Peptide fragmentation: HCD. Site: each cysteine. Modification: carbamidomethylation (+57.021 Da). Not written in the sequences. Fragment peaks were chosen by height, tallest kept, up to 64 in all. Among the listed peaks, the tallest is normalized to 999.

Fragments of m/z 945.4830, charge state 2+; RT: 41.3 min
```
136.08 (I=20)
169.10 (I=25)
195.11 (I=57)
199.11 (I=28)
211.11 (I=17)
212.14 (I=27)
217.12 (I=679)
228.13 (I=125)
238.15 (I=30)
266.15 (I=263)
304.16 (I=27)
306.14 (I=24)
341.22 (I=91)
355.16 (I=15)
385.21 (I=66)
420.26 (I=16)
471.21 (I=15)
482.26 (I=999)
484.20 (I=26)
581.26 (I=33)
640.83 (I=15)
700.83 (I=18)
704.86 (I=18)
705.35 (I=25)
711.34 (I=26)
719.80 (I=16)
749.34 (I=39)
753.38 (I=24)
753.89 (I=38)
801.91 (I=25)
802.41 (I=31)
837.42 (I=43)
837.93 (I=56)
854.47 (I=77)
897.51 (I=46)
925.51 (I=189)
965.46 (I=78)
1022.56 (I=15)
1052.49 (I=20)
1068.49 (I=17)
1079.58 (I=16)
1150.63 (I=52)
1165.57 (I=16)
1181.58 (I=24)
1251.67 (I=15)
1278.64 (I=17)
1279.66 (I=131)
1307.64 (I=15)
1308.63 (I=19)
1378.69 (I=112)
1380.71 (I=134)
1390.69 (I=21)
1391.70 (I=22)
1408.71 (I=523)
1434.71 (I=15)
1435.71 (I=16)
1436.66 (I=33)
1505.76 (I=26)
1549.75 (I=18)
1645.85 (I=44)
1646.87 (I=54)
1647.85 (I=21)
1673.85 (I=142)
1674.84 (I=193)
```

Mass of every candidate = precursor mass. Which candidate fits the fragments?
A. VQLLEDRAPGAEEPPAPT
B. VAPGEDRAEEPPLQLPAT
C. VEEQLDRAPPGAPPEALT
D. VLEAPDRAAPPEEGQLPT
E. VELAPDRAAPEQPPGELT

The answer is VQLLEDRAPGAEEPPAPT, option A. Matched b and y ion counts: 21 for A, 1 for B, 0 for C, 3 for D and 0 for E.

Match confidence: secure, 99%
Fragment annotation:
- internal-AP, 169.10
- internal-PP, 195.11
- y2-H2O, 199.11
- b2-NH3, 211.11
- y2, 217.12
- b2, 228.13
- internal-PPA, 266.15
- b3, 341.22
- internal-PGAE, 355.16
- y4, 385.21
- y5, 482.26
- internal-PGAEE, 484.20
- internal-PGAEEP, 581.26
- b13²⁺, 704.86
- b13²⁺ isotope, 705.35
- b14²⁺, 753.38
- b14²⁺ isotope, 753.89
- b15²⁺, 801.91
- b15²⁺ isotope, 802.41
- b16²⁺, 837.42
- b16²⁺ isotope, 837.93
- b7, 854.47
- a8, 897.51
- b8, 925.51
- y10, 965.46
- b9, 1022.56
- b10, 1079.58
- b11, 1150.63
- a12, 1251.67
- b12, 1279.66
- a13, 1380.71
- b13-H2O, 1390.69
- b13-H2O isotope, 1391.70
- b13, 1408.71
- y14, 1436.66
- b14, 1505.76
- y15, 1549.75
- a16, 1645.85
- a16 isotope, 1646.87
- b16, 1673.85
- b16 isotope, 1674.84